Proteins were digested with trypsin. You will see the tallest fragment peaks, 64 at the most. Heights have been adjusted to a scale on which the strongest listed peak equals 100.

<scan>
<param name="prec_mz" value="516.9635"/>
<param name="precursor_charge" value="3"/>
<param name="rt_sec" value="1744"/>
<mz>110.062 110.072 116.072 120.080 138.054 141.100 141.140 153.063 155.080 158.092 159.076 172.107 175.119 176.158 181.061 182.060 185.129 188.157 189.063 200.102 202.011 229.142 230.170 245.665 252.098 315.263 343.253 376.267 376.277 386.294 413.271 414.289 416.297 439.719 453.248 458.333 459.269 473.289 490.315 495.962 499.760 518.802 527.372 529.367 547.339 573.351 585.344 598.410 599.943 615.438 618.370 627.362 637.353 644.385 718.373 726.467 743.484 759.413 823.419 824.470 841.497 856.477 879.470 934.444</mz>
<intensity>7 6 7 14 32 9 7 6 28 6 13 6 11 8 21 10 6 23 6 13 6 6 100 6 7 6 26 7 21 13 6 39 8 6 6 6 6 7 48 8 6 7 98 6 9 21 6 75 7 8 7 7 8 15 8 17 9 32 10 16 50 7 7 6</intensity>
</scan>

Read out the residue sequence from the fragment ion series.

Precursor at m/z 516.9635 and 3+, hence neutral mass 1547.869 Da.

Stepping through the y ions from the C-terminus, beginning from water plus a proton (19.018):
y1 376.277: +357.259 = K(+229.16)
y2 490.315: +114.038 = N
y3 637.353: +147.038 = M(+15.99)
y? 823.419: +186.066 = a gap that could be W, or A + D, or E + G
From the end of the y ladder to the whole peptide (MH+): 725.46 = an unresolved gap

The b series is read from the N-terminus and starts from a proton (1.007):
b1 343.253: +342.246 = L/I with the terminal +229.16
b2 414.289: +71.036 = A
b3 527.372: +113.083 = L/I
b4 598.410: +71.038 = A
b5 726.467: +128.057 = Q
b6 841.497: +115.030 = D

Across the two ladders, b 841.497 to the complement of y 637.353: 71.03 = A

The peptide that matches is [TMT6plex]-IALAQDAM[Oxidation]NK[TMT6plex], with a calculated mass of 1547.875 Da. Caveat: nothing in these steps tells L from I.

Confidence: very strong
Peak identities: 230.170 cleaved tag, 527.372 b3, 598.410 b4, 841.497 b6, 490.315 y2, 414.289 b2, 759.413 y5-CH4SO, 343.253 b1, 573.351 y3-CH4SO, 376.277 y1, 726.467 b5, 824.470 b6-NH3, 386.294 a2, 200.102 int. AQ, 823.419 y5, 637.353 y3, 473.289 y2-NH3, 185.129 int. AL, 315.263 a1, 245.665 y2²⁺, 934.444 y6-NH3, 172.107 int. AQ-CO